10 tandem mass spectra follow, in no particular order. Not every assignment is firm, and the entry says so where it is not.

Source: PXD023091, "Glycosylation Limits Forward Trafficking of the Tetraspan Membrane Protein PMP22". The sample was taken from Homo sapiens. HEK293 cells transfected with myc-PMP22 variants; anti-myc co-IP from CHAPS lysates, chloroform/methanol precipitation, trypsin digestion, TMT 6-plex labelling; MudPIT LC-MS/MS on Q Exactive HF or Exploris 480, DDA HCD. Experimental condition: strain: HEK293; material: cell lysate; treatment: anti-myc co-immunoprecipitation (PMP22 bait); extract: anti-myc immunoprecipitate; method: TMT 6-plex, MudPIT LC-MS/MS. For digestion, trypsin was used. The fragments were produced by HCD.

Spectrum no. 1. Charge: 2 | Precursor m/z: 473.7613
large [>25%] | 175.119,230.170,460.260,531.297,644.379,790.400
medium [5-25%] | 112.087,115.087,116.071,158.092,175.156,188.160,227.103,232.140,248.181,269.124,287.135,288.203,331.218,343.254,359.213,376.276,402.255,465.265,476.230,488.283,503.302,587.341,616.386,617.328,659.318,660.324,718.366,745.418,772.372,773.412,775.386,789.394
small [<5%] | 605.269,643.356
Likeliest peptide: (tmt)-GEAGDLR
Probability correct: 0.75
Could also be: none
Fragment assignments:
175.12 → y1
230.17 → tag ion
531.30 → y5
460.26 → y4
158.09 → y1-NH3
112.09 → immonium R-NH3
288.20 → y2
660.32 → y6
659.32 → b5

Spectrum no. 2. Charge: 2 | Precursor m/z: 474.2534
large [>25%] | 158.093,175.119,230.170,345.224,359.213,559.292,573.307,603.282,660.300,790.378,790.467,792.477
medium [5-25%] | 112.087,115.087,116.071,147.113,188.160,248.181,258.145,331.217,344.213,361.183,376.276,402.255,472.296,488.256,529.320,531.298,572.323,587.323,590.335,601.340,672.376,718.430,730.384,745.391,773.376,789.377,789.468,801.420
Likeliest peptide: no peptide assigned

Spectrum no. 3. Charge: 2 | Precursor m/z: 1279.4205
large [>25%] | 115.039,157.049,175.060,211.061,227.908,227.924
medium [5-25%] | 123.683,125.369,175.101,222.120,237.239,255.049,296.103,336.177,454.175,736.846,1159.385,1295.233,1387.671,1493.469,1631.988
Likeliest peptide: unassigned

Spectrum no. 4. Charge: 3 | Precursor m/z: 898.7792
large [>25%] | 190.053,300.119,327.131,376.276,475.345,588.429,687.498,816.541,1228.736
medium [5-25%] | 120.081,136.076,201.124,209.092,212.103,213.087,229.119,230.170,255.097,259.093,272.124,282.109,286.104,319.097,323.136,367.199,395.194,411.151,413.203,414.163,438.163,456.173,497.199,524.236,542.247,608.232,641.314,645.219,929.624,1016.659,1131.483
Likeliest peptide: no peptide assigned

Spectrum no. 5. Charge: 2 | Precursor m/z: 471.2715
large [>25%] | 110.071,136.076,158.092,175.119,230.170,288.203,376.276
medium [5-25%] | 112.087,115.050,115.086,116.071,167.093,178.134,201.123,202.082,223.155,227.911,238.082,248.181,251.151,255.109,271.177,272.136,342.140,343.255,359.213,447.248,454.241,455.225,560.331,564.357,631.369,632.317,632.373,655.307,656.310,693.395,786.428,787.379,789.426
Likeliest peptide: unidentified

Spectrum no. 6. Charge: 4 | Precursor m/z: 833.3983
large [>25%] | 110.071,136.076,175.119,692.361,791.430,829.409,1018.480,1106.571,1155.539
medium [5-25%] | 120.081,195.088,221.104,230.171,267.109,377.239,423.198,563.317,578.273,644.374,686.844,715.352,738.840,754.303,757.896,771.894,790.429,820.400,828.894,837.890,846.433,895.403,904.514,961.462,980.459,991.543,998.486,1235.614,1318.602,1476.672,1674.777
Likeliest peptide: (tmt)-SMFAYTDC(cam)IPQLMK(tmt)MLFEC(cam)SDER
Probability correct: 0.50
Could also be: none
Fragment assignments:
829.41 → b5
175.12 → y1
136.08 → immonium Y
837.89 → y11++
230.17 → tag ion
998.49 → y14-NH3++
120.08 → immonium F
1318.60 → b9
1674.78 → y11
828.89 → precursor-H2O++++

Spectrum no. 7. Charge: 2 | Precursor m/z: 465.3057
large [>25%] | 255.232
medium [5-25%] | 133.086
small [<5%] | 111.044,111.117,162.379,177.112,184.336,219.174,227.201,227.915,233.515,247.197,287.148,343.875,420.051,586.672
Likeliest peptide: no peptide assigned

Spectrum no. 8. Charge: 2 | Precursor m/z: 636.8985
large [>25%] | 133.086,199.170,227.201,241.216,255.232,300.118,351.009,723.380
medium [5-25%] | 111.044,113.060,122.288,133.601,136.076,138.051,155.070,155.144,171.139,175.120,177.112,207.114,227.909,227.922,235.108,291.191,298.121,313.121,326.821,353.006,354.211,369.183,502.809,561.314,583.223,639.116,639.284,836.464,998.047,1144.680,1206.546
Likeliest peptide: none found

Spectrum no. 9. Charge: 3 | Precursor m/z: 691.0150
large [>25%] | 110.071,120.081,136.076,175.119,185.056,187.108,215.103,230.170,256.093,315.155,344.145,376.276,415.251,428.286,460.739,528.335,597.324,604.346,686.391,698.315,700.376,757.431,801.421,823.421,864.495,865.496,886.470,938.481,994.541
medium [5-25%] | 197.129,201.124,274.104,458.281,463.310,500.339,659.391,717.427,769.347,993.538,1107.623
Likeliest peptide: (tmt)-DLLDAELTAMAGESYSR
Probability correct: 0.80
Could also be: none
Fragment assignments:
230.17 → tag ion
886.47 → b6
136.08 → immonium Y
686.39 → b4
175.12 → y1
757.43 → b5
698.32 → y6
769.35 → y7
458.28 → b2

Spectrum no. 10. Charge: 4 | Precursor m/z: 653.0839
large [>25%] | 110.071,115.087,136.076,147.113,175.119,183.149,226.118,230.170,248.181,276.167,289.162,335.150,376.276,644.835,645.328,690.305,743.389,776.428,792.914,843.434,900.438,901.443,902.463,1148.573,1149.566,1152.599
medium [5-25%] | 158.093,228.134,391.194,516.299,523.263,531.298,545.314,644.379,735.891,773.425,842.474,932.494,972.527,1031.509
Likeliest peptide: unassigned